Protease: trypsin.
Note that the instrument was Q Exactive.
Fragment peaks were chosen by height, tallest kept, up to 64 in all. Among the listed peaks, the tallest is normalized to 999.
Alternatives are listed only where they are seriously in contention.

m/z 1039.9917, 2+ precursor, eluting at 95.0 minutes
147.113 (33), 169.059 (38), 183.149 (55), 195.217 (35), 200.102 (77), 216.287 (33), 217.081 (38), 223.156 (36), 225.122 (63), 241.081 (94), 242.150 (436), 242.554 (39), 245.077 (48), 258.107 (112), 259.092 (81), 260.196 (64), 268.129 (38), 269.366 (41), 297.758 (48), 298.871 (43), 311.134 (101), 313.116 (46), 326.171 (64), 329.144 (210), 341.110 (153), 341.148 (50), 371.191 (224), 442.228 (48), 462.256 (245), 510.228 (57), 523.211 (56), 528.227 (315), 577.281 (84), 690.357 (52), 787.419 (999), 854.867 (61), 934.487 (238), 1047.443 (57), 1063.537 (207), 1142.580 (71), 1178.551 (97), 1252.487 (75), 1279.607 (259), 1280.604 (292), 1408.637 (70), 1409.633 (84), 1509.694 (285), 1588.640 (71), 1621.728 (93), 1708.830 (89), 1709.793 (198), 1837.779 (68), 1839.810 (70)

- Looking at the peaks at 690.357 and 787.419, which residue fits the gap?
  Difference 97.062, in line with proline (P) (residue mass 97.053).

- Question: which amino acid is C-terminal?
  That is lysine (K).

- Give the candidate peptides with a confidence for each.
    IQEAQTETDEFPLDSDLK | 99%

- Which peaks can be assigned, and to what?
  147.113 -> y1, 200.102 -> int(AQ), 217.081 -> int(TD), 225.122 -> b2-NH3, 242.150 -> b2, 245.077 -> int(DE), 258.107 -> int(QE), 260.196 -> y2, 311.134 -> int(QEA-H2O), 326.171 -> int(PLD), 329.144 -> int(QEA), 371.191 -> b3, 442.228 -> b4, 462.256 -> y4, 528.227 -> int(PLDSD), 577.281 -> y5, 690.357 -> y6, 787.419 -> y7, 934.487 -> y8, 1063.537 -> y9, 1178.551 -> y10, 1279.607 -> y11, 1280.604 -> y11 isotope, 1408.637 -> y12, 1409.633 -> y12 isotope, 1509.694 -> y13

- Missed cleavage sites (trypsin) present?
  No, none.

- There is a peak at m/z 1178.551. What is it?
  At m/z 1178.551 the ion is y10, which denotes the last 10 residues (DEFPLDSDLK), charge 1+.

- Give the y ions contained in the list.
  y1, y2, y4, y5, y6, y7, y8, y9, y10, y11, y12 and y13.

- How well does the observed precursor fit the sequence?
  With a calculated m/z of 1039.9919, the error comes to -0.2 ppm.